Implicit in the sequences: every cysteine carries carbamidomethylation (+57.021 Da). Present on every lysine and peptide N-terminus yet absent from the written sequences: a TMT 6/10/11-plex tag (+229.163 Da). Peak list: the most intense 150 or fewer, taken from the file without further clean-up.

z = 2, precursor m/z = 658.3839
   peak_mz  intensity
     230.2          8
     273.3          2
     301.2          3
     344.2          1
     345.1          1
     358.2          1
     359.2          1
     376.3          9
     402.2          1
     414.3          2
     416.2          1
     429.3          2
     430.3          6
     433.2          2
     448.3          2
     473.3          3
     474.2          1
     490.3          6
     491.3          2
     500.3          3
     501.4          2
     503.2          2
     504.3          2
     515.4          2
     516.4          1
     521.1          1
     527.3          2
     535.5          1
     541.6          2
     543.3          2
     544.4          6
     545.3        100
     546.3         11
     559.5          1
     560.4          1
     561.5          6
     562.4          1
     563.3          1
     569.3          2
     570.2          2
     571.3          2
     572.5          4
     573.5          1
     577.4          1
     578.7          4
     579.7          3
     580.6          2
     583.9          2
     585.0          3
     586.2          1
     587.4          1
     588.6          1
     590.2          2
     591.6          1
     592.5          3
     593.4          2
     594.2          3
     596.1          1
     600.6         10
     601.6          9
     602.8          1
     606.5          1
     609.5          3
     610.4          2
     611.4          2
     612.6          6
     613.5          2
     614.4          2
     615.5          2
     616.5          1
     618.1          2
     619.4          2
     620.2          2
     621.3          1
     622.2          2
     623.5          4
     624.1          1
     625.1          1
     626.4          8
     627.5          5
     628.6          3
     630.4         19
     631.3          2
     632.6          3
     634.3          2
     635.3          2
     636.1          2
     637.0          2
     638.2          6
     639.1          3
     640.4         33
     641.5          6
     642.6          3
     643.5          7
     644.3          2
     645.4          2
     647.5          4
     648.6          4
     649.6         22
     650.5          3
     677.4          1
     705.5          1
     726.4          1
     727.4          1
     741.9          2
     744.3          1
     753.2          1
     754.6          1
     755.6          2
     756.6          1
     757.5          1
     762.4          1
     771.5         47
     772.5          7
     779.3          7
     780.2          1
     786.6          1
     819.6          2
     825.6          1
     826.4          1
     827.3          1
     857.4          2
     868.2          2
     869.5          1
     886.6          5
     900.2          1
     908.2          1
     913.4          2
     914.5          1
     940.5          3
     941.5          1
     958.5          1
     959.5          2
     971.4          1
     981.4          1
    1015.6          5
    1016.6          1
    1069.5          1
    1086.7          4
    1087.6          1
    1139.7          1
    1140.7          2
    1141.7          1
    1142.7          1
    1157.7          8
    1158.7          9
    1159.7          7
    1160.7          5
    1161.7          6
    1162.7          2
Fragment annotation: y1 (376.3), y2 (490.3), y3 (561.5), y5 (771.5), y6 (886.6), y7 (1015.6), b1 (301.2), b2 (430.3), b3 (545.3), b7 (940.5), y2-NH3 (473.3), y3-NH3 (544.4), b4-H2O (640.4), a1 (273.3), a4 (630.4), precursor-H2O²⁺ (649.6), y2-NH3 13C (474.2), y2 13C (491.3), b3 13C (546.3), y3 13C (562.4), b4-H2O 13C (641.5), y5 13C (772.5), b7 13C (941.5), y7 13C (1016.6)
First choice: AEDIPANK
Reliability: good
Other possibilities: n/a
PTMs: only the fixed ones; Calculated mass: 1314.7549 Da; Mass error: -1.3 ppm; Share of listed intensity explained: 51%; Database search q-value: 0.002; Protein's organism: Mus musculus; Order taken from the database: I4-P5

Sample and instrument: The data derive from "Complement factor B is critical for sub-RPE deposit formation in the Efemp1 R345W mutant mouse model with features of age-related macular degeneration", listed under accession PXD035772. The specimen is from Mus musculus. Enzyme: trypsin. MS2 spectra: CID, acquired on Orbitrap Fusion Lumos. Low-resolution MS/MS; allow 0.5 m/z on fragment masses.